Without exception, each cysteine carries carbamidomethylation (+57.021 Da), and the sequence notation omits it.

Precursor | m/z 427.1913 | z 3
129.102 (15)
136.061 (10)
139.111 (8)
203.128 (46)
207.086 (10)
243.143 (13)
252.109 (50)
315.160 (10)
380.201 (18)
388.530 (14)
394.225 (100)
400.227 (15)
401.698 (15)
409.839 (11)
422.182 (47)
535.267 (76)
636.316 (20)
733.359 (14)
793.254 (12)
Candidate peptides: {"HNKS(ph)PTLSCR": "firm"}
Mods: phosphorylation on S4; Chemical formula: C48H83N18O19PS; Calculated monoisotopic mass: 1278.5540 Da; Precursor mass error: -1.5 ppm; Intensity explained: 50%; Bonds covered: 6 of 9; Protein: Rho GTPase-activating protein 21 (ARHGAP21, Q5T5U3); Organism: Homo sapiens; Neutral mass: 1278.552 Da
Peaks accounted for:
129.102 (15) <?>
136.061 (10) <?>
139.111 (8) <?>
203.128 (46) <?>
207.086 (10) <?>
243.143 (13) <int NK>
252.109 (50) <b2>
315.160 (10) <?>
380.201 (18) <b3>
388.530 (14) <?>
394.225 (100) <?>
400.227 (15) <?>
401.698 (15) <y7-H3PO4++>
409.839 (11) <?>
422.182 (47) <y3>
535.267 (76) <y4>
636.316 (20) <y5>
733.359 (14) <y6>
793.254 (12) <?>

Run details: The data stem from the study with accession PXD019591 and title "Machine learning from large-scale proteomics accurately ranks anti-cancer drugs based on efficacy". The analysed material came from Homo sapiens. The sample: material: cancer cell line. The proteins underwent trypsin digestion. MS used: Q Exactive Plus.